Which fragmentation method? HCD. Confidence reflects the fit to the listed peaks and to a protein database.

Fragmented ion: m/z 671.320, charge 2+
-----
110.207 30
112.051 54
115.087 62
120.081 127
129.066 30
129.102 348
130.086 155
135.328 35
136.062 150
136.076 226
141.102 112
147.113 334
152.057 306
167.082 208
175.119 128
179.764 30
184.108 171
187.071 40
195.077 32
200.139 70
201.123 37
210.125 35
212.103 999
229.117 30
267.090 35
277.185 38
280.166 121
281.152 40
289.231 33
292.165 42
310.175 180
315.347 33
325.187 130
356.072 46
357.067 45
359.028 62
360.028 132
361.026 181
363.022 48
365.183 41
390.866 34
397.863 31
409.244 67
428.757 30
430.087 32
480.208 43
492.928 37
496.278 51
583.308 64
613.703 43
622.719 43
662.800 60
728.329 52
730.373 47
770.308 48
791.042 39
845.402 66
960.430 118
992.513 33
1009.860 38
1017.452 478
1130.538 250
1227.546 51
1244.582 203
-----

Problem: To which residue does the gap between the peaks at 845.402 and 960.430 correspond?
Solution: The two peaks differ by 115.028; this matches aspartate (D), residue mass 115.027.

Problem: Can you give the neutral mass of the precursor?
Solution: 1340.625 Da, calculated as (m/z − 1.00728) × 2.

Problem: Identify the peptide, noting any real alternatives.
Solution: PNLGDDFSSVYK
Estimated confidence: 0.99
Next best: none found

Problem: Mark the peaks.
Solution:
120.08,imm F
129.10,y1-H2O+
130.09,y1-NH3+
136.08,imm Y
147.11,y1+
184.11,a2+
195.08,b2-NH3+
212.10,b2+
292.17,y2-H2O+
310.18,y2+
325.19,b3+
365.18,b4-NH3+
409.24,y3+
480.21,b5-NH3+
496.28,y4+
583.31,y5+
662.80,p-NH3++
730.37,y6+
845.40,y7+
960.43,y8+
1017.45,y9+
1130.54,y10+
1227.55,y11-NH3+
1244.58,y11+

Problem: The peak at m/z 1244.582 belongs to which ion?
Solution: m/z 1244.582 is identified as y11+, representing the last 11 residues (NLGDDFSSVYK), charge 1+.

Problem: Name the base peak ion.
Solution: At m/z 212.103: b2+, corresponding to the first 2 residues (PN), charge 1+.

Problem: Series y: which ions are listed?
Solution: y1, y2, y3, y4, y5, y6, y7, y8, y9, y10 and y11.